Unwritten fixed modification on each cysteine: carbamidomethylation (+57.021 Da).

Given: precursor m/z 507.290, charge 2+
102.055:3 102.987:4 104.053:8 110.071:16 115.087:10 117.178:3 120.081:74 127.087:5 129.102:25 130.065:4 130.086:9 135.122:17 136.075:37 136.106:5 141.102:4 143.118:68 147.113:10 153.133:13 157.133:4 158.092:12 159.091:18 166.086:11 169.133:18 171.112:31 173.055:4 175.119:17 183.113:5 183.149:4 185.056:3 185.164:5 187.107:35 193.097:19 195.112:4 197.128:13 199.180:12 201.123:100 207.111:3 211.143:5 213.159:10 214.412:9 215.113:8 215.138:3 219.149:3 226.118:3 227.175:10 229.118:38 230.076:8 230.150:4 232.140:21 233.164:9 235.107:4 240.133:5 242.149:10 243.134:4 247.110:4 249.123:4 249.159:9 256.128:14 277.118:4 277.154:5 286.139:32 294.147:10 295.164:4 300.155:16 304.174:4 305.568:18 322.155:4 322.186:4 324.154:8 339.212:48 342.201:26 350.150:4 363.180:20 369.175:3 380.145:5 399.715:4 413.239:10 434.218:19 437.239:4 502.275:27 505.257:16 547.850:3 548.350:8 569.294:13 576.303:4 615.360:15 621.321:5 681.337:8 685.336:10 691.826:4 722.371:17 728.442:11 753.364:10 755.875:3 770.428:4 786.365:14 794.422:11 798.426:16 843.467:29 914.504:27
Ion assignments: y1+ +K(+6.02) = 153.133, y2+ +W = 339.212, y3+ +Y = 502.275, y4+ +L = 615.360, y5+ +L = 728.442, y6+ +D = 843.467, y7+ +A = 914.504, b2+ +VA = 171.112, b3+ +D = 286.139, y1-H2O+ = 135.122, y1-NH3+ = 136.106, y2-NH3+ = 322.186, a2+ = 143.118, ADL internal = 300.155, DLL internal = 342.201, ADLL internal = 413.239, imm Y = 136.075, imm W = 159.091
ID: VADLLYWK(+6.02)
ID confidence: very strong
Protein match: Reticulon-2 (Rtn2, O70622)
Neutral mass: 1012.565 Da
Order not shown by the fragments: none

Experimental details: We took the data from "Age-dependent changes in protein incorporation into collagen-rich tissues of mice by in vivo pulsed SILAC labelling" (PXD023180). Source organism: Mus musculus. Sample conditions: treatment: pulsed SILAC heavy lysine diet. Cleavage enzyme: trypsin. Fragmentation by HCD.